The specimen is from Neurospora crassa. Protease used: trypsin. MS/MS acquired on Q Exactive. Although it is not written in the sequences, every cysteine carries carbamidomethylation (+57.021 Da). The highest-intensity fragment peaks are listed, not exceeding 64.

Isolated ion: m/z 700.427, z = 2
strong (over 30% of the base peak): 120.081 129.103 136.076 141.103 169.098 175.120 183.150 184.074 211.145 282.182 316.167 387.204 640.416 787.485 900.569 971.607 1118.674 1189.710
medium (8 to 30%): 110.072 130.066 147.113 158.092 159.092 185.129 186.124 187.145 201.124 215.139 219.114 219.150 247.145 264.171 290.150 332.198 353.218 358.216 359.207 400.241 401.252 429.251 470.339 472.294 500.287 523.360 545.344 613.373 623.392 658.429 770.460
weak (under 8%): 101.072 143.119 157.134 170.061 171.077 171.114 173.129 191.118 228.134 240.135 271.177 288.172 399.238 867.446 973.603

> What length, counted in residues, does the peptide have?
It has 13 residues.

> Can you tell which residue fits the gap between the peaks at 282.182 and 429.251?
The residue mass of phenylalanine (F) is 147.068, which matches the gap of 147.069.

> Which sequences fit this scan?
1) LPAFALFPLAALR, 99%

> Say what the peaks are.
imm(F) at 120.081; internal PA-CO at 141.103; internal AL-CO at 157.134; y1-NH3 at 158.092; internal PA at 169.098; y1 at 175.120; a2 at 183.150; internal AL at 185.129; internal AF-CO at 191.118; b2 at 211.145; internal AF at 219.114; b3-H2O at 264.171; y2-NH3 at 271.177; b3 at 282.182; internal AFA at 290.150; internal PAF at 316.167; internal FAL at 332.198; internal PLAA at 353.218; internal LFP at 358.216; internal PAFA at 387.204; b4 at 429.251; a5 at 472.294; b5 at 500.287; b6 at 613.373; y6-NH3 at 623.392; y6 at 640.416; y7-NH3 at 770.460; y7 at 787.485; y8 at 900.569; y9 at 971.607; y10 at 1118.674; y11 at 1189.710

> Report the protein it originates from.
CUE domain-containing protein (NCU06893, Q7S3G0), residues 5 to 17.

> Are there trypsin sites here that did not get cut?
The peptide contains none.

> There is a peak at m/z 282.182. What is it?
The peak at m/z 282.182 belongs to b3, i.e. the first 3 residues (LPA), charge 1+.

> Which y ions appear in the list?
y1, y6, y7, y8, y9, y10 and y11.